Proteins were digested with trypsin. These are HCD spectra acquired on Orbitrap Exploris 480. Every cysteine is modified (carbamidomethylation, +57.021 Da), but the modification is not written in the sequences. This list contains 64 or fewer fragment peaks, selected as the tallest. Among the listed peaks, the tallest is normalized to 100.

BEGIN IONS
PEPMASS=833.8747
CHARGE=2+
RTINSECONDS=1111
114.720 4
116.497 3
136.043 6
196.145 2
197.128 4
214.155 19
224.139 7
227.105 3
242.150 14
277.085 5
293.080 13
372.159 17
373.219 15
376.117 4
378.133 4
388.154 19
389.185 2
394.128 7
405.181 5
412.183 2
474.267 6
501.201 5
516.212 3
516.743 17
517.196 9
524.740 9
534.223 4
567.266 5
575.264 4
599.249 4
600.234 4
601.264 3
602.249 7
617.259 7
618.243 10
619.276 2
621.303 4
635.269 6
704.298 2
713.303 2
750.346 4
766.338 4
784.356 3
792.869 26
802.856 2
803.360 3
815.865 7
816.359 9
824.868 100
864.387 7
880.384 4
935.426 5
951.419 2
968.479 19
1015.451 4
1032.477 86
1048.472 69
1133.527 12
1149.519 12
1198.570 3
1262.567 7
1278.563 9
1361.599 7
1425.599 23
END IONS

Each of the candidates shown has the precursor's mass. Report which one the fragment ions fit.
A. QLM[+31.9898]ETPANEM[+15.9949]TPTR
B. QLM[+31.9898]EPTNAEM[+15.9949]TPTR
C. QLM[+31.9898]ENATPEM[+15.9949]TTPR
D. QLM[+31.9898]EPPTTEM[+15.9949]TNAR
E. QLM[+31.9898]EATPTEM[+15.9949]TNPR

The answer is A, QLM[+31.9898]ETPANEM[+15.9949]TPTR. Per candidate, the matched b and y ions number 18 for A, 13 for B, 12 for C, 8 for D and 10 for E.

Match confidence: strong
Peak annotations: 214.155 a2; 224.139 b2-H2O; 242.150 b2; 277.085 int(EM[+15.9949]); 293.080 int(M[+31.9898]E); 373.219 y3; 376.117 int(M[+31.9898]ET-H2O); 378.133 int(EM[+15.9949]T); 388.154 b3-NH3; 394.128 int(M[+31.9898]ET); 405.181 b3; 412.183 int(PANE); 474.267 y4; 516.212 b4-H2O; 516.743 y9(2+); 517.196 b4-NH3; 534.223 b4; 567.266 y10(2+); 617.259 b5-H2O; 618.243 b5-NH3; 621.303 y5; 635.269 b5; 704.298 y12-H2O(2+); 713.303 y12(2+); 750.346 y6; 803.360 b7; 824.868 precursor-H2O(2+); 864.387 y7; 935.426 y8; 968.479 y9-CH4SO; 1015.451 y9-NH3; 1032.477 y9; 1133.527 y10; 1198.570 y11-CH4SO; 1262.567 y11; 1361.599 y12-CH4SO; 1425.599 y12